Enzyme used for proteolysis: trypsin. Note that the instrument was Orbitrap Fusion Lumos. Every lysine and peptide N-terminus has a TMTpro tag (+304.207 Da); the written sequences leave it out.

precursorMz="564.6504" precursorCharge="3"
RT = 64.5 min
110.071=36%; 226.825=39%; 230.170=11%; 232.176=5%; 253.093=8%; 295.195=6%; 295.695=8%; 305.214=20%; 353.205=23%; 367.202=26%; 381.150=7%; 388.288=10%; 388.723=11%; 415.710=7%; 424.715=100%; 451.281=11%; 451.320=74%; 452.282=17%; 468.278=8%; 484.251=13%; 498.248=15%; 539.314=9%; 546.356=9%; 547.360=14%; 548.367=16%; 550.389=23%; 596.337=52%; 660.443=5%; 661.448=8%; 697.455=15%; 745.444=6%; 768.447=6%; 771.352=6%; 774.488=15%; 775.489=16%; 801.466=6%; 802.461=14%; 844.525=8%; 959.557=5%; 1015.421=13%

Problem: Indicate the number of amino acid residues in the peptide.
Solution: It contains 9 residues.

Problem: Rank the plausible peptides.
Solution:
* YAGHDFFVK (99%)

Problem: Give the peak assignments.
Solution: {"y1": 451.320, "y2": 550.389, "y3": 697.455, "y4": 844.525, "y5": 959.557, "b1": 468.278, "b2": 539.314, "b3": 596.337, "b4++": 367.202, "b5++": 424.715, "b6++": 498.248, "b5-H2O++": 415.710, "int. HD": 253.093, "int. AGHD": 381.150, "immonium H": 110.071, "tag ion": 305.214}